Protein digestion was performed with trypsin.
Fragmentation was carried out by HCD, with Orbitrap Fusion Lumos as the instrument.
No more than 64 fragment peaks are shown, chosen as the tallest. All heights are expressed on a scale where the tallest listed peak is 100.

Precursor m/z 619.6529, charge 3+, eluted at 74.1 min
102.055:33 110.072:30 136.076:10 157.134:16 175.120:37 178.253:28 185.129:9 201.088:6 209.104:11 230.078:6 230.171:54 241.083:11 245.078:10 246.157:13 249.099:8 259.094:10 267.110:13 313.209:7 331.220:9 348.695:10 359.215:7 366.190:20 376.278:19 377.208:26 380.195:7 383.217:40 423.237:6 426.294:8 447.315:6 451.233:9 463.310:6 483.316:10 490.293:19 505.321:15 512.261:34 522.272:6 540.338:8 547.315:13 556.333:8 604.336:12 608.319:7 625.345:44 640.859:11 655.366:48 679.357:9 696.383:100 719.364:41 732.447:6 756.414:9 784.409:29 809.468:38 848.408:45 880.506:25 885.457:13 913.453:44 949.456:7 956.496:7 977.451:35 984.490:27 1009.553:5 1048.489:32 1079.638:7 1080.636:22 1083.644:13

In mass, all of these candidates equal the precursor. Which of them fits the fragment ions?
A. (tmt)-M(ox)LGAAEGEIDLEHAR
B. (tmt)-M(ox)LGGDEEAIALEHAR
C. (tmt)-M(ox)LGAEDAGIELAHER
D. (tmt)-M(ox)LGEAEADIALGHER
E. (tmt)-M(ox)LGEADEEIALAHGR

B, which is (tmt)-M(ox)LGGDEEAIALEHAR.

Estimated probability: 0.99
Marked peaks:
102.055	immonium E
110.072	immonium H
157.134	int. AI-CO
175.120	y1
185.129	int. AI
201.088	int. EA
209.104	int. HA
230.078	int. GGD
230.171	tag ion
241.083	int. EE-H2O
245.078	int. DE
246.157	y2
249.099	int. EH-H2O
259.094	int. EE
267.110	int. EH
348.695	y6^2
366.190	y3-NH3
377.208	b1
380.195	int. LEH
383.217	y3
426.294	b2-CH4SO
451.233	int. ALEH
483.316	b3-CH4SO
490.293	b2
512.261	y4
540.338	b4-CH4SO
547.315	b3
604.336	b4
608.319	y5-NH3
625.345	y5
655.366	b5-CH4SO
679.357	y6-NH3
696.383	y6
719.364	b5
784.409	b6-CH4SO
809.468	y7
848.408	b6
880.506	y8
913.453	b7-CH4SO
949.456	a7
977.451	b7
984.490	b8-CH4SO
1009.553	y9
1048.489	b8